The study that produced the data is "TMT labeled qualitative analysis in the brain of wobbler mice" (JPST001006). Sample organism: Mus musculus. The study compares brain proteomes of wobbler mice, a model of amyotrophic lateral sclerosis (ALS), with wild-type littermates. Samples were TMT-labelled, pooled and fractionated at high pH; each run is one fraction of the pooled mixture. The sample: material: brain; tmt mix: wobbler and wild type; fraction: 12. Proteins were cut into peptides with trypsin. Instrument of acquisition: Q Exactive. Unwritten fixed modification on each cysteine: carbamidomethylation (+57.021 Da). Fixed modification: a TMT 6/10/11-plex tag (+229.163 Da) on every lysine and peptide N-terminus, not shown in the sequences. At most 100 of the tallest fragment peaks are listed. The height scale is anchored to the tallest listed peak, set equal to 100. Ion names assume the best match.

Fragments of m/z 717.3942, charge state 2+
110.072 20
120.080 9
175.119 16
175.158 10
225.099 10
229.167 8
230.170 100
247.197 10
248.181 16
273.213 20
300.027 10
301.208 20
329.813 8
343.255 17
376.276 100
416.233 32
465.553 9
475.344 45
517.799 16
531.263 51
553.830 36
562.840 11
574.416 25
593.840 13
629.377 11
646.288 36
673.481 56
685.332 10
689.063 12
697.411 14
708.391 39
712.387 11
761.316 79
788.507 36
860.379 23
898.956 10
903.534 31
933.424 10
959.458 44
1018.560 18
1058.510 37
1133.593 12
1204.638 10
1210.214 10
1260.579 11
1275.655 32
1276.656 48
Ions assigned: {"376.276": "y1", "475.344": "y2", "574.416": "y3", "673.481": "y4", "788.507": "y5", "903.534": "y6", "1018.560": "y7", "1133.593": "y8", "301.208": "b1", "416.233": "b2", "531.263": "b3", "646.288": "b4", "761.316": "b5", "860.379": "b6", "959.458": "b7", "1058.510": "b8", "273.213": "a1", "708.391": "precursor-H2O²⁺", "230.170": "whole tag"}
Assignment: ADDDDVVVK (very strong, 99%)
Modifications: only the fixed ones | Molecular formula: C56[13C]8H106N12[15N]2O22 | Theoretical neutral mass: 1432.7815 Da | Intensity explained: 66% | Bond coverage: 8 of 8 | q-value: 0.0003 | Taxon: Mus musculus | Precursor neutral mass: 1432.774 Da | Residues the ladder does not order: none